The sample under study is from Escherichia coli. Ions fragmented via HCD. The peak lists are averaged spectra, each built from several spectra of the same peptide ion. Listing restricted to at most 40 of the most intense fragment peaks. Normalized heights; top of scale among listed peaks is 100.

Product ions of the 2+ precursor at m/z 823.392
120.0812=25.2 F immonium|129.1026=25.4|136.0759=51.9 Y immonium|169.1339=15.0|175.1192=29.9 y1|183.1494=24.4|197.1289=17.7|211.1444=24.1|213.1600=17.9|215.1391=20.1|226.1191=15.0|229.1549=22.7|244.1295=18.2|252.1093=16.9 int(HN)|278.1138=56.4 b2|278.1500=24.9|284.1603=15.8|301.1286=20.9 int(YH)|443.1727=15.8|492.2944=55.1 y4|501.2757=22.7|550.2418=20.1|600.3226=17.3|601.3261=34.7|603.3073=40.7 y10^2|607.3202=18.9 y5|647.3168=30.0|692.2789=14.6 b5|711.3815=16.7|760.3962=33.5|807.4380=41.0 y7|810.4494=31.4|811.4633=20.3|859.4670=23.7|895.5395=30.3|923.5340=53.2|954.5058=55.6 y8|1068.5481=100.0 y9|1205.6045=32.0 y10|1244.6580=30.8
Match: YNYHNFTVDLFGR
Confidence in the match: 99%
Also possible: nothing close
Formula: C77H104N20O21